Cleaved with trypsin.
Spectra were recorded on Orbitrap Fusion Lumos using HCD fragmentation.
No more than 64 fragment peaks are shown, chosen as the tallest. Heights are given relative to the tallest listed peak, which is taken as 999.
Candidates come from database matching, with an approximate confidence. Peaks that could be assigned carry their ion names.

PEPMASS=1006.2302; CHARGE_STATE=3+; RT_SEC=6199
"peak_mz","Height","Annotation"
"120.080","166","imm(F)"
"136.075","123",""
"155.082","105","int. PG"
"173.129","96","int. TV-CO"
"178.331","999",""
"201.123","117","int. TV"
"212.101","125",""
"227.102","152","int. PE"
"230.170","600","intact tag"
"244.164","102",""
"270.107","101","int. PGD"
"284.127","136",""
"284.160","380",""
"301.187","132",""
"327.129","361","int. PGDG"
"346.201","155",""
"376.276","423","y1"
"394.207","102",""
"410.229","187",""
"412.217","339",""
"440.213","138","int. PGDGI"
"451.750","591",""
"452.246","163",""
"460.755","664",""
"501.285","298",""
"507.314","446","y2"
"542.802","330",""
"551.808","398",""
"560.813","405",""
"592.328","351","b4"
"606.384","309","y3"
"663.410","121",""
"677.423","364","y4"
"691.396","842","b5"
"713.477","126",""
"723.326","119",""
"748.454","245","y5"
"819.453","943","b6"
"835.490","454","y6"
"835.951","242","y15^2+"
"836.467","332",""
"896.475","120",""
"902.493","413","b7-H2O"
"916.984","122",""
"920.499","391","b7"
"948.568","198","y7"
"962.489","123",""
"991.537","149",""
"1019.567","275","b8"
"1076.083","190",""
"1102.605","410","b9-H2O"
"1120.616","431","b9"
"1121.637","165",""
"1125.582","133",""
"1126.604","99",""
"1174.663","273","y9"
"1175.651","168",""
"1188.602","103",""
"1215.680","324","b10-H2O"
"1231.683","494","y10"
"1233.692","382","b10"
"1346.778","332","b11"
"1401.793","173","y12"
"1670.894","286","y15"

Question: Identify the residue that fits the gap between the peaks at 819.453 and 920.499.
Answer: With a residue mass of 101.048, threonine (T) matches the gap of 101.046.

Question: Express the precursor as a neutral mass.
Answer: Computed: 3015.669 Da. Method: (m/z − 1.00728) × 3.

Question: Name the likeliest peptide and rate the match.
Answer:
1. [TMT6plex]-FTGGVQTVTLIPGDGIGPEISAAVMK[TMT6plex] 99%

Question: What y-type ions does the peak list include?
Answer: y1, y2, y3, y4, y5, y6, y7, y9, y10, y12 and y15.

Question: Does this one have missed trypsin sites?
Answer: No.